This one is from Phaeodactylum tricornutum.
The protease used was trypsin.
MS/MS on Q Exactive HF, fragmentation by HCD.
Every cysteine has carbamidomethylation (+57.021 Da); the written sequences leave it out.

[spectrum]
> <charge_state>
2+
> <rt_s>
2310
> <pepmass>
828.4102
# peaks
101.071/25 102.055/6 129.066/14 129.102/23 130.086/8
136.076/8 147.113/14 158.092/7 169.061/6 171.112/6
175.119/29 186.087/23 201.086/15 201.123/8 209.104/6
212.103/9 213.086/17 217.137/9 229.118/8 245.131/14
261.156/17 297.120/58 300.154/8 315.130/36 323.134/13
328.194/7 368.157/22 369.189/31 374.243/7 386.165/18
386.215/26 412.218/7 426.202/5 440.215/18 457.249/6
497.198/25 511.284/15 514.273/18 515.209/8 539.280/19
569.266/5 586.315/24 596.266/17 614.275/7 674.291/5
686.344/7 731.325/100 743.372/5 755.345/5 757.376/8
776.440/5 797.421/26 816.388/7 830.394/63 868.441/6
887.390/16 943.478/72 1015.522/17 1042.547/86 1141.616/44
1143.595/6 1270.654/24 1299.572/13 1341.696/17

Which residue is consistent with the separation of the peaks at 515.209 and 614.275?
Measured gap 99.066 versus residue mass 99.068: a match to valine (V).

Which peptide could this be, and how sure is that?
EGQAEVVLVGCGAPNR (confidence 0.99)

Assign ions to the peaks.
Imm-Q = 101.071, a1+ = 102.055, int GA = 129.066, y1-NH3+ = 158.092, b2-H2O+ = 169.061, y1+ = 175.119, int GQ = 186.087, int AE = 201.086, int EV-CO = 201.123, int PN = 212.103, int EV = 229.118, b3-H2O+ = 297.120, int AEV = 300.154, b3+ = 315.130, b4-H2O+ = 368.157, y3-NH3+ = 369.189, b4+ = 386.165, y3+ = 386.215, y4+ = 457.249, b5-H2O+ = 497.198, y5+ = 514.273, b5+ = 515.209, b6-H2O+ = 596.266, b6+ = 614.275, y7+ = 731.325, y8+ = 830.394, y9+ = 943.478, y10+ = 1042.547, y11+ = 1141.616, y12+ = 1270.654, y13+ = 1341.696

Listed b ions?
b3, b4, b5 and b6.

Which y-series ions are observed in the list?
y1, y3, y4, y5, y7, y8, y9, y10, y11, y12 and y13.

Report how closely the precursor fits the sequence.
The m/z should be 828.4121 in theory, so the error is -2.3 ppm.